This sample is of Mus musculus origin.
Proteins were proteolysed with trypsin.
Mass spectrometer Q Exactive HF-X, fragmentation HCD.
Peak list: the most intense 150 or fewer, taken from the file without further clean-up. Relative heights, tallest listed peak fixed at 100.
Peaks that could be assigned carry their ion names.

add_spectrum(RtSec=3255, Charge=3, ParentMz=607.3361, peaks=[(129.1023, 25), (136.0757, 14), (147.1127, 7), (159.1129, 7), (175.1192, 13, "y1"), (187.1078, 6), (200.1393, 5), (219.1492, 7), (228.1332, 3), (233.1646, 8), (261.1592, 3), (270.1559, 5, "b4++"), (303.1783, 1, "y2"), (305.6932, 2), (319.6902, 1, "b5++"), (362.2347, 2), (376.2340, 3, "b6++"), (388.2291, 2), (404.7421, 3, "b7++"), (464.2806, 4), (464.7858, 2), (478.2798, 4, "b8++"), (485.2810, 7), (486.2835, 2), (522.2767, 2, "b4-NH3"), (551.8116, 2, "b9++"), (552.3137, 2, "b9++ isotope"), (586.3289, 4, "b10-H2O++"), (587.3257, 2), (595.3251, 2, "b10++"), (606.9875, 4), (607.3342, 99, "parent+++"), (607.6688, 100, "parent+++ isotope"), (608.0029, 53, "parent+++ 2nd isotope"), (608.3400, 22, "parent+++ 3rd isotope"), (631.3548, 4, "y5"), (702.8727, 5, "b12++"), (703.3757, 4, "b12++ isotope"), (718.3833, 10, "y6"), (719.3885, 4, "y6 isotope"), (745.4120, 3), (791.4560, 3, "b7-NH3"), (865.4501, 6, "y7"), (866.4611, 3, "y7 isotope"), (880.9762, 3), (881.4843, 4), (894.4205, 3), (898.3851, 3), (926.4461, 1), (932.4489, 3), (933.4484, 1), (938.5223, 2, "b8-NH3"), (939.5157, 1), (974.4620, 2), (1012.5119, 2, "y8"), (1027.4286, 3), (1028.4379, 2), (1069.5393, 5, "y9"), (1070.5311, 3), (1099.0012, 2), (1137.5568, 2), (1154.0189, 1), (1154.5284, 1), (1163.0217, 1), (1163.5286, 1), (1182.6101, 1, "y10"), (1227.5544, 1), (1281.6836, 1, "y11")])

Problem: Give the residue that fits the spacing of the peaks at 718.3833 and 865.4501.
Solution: Observed difference: 147.0668. Matching residue: phenylalanine (F). Residue mass: 147.0684.

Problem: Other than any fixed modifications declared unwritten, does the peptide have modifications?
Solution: No, none.

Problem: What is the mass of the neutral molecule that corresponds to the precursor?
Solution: Evaluating 3 × (m/z − 1.00728) gives 1818.986 Da.

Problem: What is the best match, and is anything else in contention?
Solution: RRPEVLGFFSTNLQR (prob. 0.99)

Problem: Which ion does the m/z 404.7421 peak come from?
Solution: The peak at m/z 404.7421 belongs to b7++, i.e. the first 7 residues (RRPEVLG), charge 2+.

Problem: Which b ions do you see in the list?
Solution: b4, b5, b6, b7, b8, b9, b10 and b12.